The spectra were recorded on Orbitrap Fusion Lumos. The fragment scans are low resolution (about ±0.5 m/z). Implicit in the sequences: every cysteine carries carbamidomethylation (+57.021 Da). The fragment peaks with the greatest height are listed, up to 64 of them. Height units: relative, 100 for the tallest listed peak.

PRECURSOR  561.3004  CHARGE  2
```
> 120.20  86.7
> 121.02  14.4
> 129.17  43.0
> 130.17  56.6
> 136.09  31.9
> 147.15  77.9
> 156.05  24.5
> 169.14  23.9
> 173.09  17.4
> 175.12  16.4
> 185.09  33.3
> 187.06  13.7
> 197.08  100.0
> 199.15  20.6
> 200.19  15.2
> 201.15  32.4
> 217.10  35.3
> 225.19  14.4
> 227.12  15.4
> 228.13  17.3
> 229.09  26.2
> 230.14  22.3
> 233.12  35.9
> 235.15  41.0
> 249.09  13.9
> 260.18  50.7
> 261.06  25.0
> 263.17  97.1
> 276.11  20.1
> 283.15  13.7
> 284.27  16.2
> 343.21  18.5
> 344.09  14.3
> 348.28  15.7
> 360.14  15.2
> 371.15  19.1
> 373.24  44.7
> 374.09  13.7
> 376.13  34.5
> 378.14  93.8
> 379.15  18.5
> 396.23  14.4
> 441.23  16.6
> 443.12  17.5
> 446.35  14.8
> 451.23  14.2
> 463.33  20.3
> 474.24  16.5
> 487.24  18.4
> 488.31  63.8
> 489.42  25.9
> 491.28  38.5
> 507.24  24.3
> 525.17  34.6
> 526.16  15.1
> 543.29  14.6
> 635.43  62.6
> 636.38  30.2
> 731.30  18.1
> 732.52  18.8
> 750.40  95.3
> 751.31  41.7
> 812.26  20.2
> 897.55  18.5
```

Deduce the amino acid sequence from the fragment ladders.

The 2+ precursor at m/z 561.3004 corresponds to a neutral mass of 1120.586 Da.

The y ladder begins at 19.018 (water plus a proton) and is read from the C-terminus:
y1 147.15: +128.13 = K/Q
y2 260.18: +113.03 = L/I
y3 373.24: +113.06 = L/I
y4 488.31: +115.07 = D
y5 635.43: +147.12 = F
y6 750.40: +114.97 = D
y7 897.55: +147.15 = F
From the last y ion up to MH+: 224.04 = a gap consistent with H + S

The b series is read from the N-terminus and starts from a proton (1.007):
b2 225.19: +224.18 = a gap consistent with H + S
b4 487.24: +262.05 = a gap consistent with D + F, or D + M(+15.99), or M + M, or V + Y

The steps fix (224.18 Da)FDFDLL(K/Q), where a mass stands for residues that they leave open. I and L are not distinguished.

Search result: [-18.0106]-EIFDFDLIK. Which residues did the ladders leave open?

224.18: [-18.0106]-EI, 224.116 by calculation
Its calculated mass is 1120.580 Da, and the precursor gives 1120.586.

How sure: 0.99
Peak assignments:
- immonium F, 120.20
- y1-18, 129.17
- y1, 147.15
- a2, 197.08
- b2, 225.19
- y2, 260.18
- y3, 373.24
- y3 M+1, 374.09
- b4, 487.24
- y4, 488.31
- y4 M+1, 489.42
- y5, 635.43
- y5 M+1, 636.38
- b6-18, 731.30
- y6, 750.40
- y6 M+1, 751.31
- y7, 897.55